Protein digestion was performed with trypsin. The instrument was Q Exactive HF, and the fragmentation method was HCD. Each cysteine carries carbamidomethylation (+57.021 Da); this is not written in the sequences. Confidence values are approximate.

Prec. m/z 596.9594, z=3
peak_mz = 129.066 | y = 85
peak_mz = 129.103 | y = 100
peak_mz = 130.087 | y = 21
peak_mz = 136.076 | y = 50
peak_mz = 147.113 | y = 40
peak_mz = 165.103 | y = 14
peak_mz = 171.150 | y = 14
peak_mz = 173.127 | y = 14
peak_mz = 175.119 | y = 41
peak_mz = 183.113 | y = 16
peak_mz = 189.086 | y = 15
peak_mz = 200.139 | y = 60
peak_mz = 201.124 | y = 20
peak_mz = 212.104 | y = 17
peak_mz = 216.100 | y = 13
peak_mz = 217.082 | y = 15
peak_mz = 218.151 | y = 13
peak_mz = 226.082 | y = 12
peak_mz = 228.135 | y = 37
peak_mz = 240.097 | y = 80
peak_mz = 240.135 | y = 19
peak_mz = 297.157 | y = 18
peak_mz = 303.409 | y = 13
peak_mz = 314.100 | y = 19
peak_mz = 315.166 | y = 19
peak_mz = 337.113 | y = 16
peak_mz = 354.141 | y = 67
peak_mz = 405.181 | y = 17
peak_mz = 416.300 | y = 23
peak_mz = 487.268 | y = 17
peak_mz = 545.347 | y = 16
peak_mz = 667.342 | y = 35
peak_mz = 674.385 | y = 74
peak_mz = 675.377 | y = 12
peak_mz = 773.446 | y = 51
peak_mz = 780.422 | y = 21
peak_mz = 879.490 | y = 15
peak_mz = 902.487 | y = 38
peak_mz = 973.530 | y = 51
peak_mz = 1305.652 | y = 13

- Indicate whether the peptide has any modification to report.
  Negative.

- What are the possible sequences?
  EQNLDSEAEVEELRK
Probability correct: 99%
Next best: nothing close

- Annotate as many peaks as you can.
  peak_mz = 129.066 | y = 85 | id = ?
peak_mz = 129.103 | y = 100 | id = y1-H2O
peak_mz = 130.087 | y = 21 | id = y1-NH3
peak_mz = 136.076 | y = 50 | id = ?
peak_mz = 147.113 | y = 40 | id = y1
peak_mz = 165.103 | y = 14 | id = ?
peak_mz = 171.150 | y = 14 | id = ?
peak_mz = 173.127 | y = 14 | id = ?
peak_mz = 175.119 | y = 41 | id = ?
peak_mz = 183.113 | y = 16 | id = ?
peak_mz = 189.086 | y = 15 | id = int. SE-CO
peak_mz = 200.139 | y = 60 | id = y3-NH3++
peak_mz = 201.124 | y = 20 | id = ?
peak_mz = 212.104 | y = 17 | id = ?
peak_mz = 216.100 | y = 13 | id = ?
peak_mz = 217.082 | y = 15 | id = int. SE
peak_mz = 218.151 | y = 13 | id = ?
peak_mz = 226.082 | y = 12 | id = ?
peak_mz = 228.135 | y = 37 | id = int. NL
peak_mz = 240.097 | y = 80 | id = b2-H2O
peak_mz = 240.135 | y = 19 | id = ?
peak_mz = 297.157 | y = 18 | id = ?
peak_mz = 303.409 | y = 13 | id = ?
peak_mz = 314.100 | y = 19 | id = ?
peak_mz = 315.166 | y = 19 | id = ?
peak_mz = 337.113 | y = 16 | id = ?
peak_mz = 354.141 | y = 67 | id = b3-H2O
peak_mz = 405.181 | y = 17 | id = ?
peak_mz = 416.300 | y = 23 | id = y3
peak_mz = 487.268 | y = 17 | id = y8++
peak_mz = 545.347 | y = 16 | id = y4
peak_mz = 667.342 | y = 35 | id = ?
peak_mz = 674.385 | y = 74 | id = y5
peak_mz = 675.377 | y = 12 | id = ?
peak_mz = 773.446 | y = 51 | id = y6
peak_mz = 780.422 | y = 21 | id = ?
peak_mz = 879.490 | y = 15 | id = ?
peak_mz = 902.487 | y = 38 | id = y7
peak_mz = 973.530 | y = 51 | id = y8
peak_mz = 1305.652 | y = 13 | id = ?